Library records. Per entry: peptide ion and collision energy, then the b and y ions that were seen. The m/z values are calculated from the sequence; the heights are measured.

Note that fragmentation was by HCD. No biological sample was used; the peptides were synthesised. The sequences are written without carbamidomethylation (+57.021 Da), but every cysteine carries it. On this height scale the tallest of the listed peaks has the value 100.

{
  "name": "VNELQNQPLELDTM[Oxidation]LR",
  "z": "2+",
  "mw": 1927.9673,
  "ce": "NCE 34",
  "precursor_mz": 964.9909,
  "peakList": [[175.119, 41, "y1"], [214.119, 46, "b2"], [288.203, 11, "y2"], [343.161, 86, "b3"], [435.238, 8, "y3"], [456.245, 14, "b4"], [536.286, 29, "y4"], [584.304, 7, "b5"], [651.313, 15, "y5"], [698.347, 10, "b6"], [764.397, 16, "y6"], [826.405, 9, "b7"], [1103.577, 100, "y9"], [1231.635, 9, "y10"], [1345.678, 26, "y11"], [1393.696, 9, "b12"]]
}

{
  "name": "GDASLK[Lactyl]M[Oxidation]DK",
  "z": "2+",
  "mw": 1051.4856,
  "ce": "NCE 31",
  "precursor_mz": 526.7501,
  "peakList": [[147.113, 68, "y1"], [173.056, 60, "b2"], [244.093, 42, "b3"], [262.140, 15, "y2"], [331.125, 11, "b4"], [361.691, 53, "y5++"], [405.207, 8, "y6++"], [409.175, 39, "y3"], [440.726, 15, "y7++"], [444.209, 9, "b5"], [609.291, 100, "y4"], [644.325, 4, "b6"], [722.375, 60, "y5"], [809.407, 83, "y6"], [880.444, 26, "y7"]]
}

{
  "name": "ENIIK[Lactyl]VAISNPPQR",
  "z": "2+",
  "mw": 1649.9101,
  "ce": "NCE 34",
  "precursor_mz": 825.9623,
  "peakList": [[175.119, 38, "y1"], [244.093, 64, "b2"], [303.178, 3, "y2"], [357.177, 46, "b3"], [400.230, 7, "y3"], [470.261, 11, "b4"], [497.283, 65, "y4"], [611.326, 18, "y5"], [626.351, 1, "b11++"], [670.377, 11, "b5"], [698.358, 44, "y6"], [769.445, 4, "b6"], [811.442, 38, "y7"], [840.483, 4, "b7"], [882.479, 100, "y8"], [981.548, 80, "y9"], [1181.664, 64, "y10"], [1294.748, 26, "y11"], [1407.832, 3, "y12"]]
}

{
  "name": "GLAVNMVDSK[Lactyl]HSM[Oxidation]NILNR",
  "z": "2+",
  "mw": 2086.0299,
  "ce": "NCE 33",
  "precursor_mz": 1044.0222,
  "peakList": [[171.113, 73, "b2"], [175.119, 72, "y1"], [242.150, 100, "b3"], [289.162, 26, "y2"], [341.218, 16, "b4"], [402.246, 23, "y3"], [515.330, 9, "y4"], [586.302, 18, "b6"], [629.373, 19, "y5"], [776.408, 13, "y6"], [863.440, 23, "y7"], [1287.647, 21, "y10"], [1402.674, 27, "y11"]]
}

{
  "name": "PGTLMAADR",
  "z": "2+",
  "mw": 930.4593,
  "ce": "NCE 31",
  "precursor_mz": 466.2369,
  "peakList": [[155.081, 22, "b2"], [175.119, 100, "y1"], [256.129, 19, "b3"], [290.146, 5, "y2"], [361.183, 6, "y3"], [369.213, 5, "b4"], [389.200, 1, "y7++"], [432.220, 14, "y4"], [563.261, 31, "y5"], [642.328, 6, "b7"], [676.345, 7, "y6"], [777.392, 18, "y7"], [834.414, 47, "y8"]]
}

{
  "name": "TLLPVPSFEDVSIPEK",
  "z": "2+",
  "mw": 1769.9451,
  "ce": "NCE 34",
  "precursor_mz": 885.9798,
  "peakList": [[147.113, 11, "y1"], [215.139, 100, "b2"], [276.155, 4, "y2"], [328.223, 8, "b3"], [373.208, 60, "y3"], [425.276, 5, "b4"], [486.292, 7, "y4"], [524.344, 3, "b5"], [573.324, 8, "y5"], [624.311, 31, "y11++"], [672.393, 7, "y6"], [722.372, 2, "y13++"], [778.914, 3, "y14++"], [787.420, 7, "y7"], [916.462, 6, "y8"], [1063.531, 12, "y9"], [1150.563, 12, "y10"], [1247.615, 77, "y11"], [1346.684, 4, "y12"], [1443.737, 31, "y13"], [1556.821, 3, "y14"]]
}

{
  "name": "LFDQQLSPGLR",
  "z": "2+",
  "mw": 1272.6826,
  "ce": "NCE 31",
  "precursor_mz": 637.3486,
  "peakList": [[175.119, 100, "y1"], [261.160, 14, "b2"], [265.158, 1, "y5++"], [288.203, 8, "y2"], [345.224, 4, "y3"], [376.187, 15, "b3"], [442.277, 35, "y4"], [507.272, 6, "y9++"], [529.309, 57, "y5"], [642.393, 25, "y6"], [745.388, 11, "b6"], [770.452, 18, "y7"], [832.420, 7, "b7"], [898.510, 16, "y8"], [929.473, 5, "b8"], [986.494, 1, "b9"], [1013.537, 37, "y9"], [1160.606, 5, "y10"]]
}